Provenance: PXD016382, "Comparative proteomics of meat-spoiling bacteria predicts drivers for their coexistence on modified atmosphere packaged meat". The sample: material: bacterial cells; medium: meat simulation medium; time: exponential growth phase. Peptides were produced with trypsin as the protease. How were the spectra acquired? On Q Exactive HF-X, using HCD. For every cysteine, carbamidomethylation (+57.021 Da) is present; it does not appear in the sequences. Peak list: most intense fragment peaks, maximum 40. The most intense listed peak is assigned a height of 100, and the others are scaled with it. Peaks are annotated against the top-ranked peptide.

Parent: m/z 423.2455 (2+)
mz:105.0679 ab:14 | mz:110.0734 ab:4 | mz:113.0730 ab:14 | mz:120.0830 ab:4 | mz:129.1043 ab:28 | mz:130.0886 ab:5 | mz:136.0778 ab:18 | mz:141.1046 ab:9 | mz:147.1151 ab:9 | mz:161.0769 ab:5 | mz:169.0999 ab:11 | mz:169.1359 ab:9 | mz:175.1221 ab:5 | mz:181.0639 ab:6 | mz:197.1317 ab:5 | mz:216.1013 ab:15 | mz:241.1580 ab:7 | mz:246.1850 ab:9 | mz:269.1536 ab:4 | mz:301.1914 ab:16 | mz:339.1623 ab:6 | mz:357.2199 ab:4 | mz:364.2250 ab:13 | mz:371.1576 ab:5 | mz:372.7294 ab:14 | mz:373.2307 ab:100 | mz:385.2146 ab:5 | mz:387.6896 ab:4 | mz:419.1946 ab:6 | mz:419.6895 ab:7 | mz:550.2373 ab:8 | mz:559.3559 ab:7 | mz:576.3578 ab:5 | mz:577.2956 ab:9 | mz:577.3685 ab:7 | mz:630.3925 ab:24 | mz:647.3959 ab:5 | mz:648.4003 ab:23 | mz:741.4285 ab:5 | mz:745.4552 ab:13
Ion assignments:
129.1043: y1-H2O
630.3925: y6
216.1013: b2
147.1151: y1
246.1850: y2
559.3559: y5
130.0886: y1-NH3
741.4285: y7-NH3
357.2199: y3-H2O
Peptide: SQAAIEVK
Match confidence: secure, 99%
Modified residues: none
Elemental formula: C36H64N10O13
Theoretical neutral mass: 844.4654 Da
Precursor mass error: +13.0 ppm
Explained intensity: 23%
Bonds covered: 4 of 7
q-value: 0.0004
Protein: Large ribosomal subunit protein uL10 (rplJ, A0A1D2L463)
Taxon: Brochothrix thermosphacta
Precursor neutral mass: 844.476 Da
Order not fixed by the main ion series: S1-Q2, A4-E6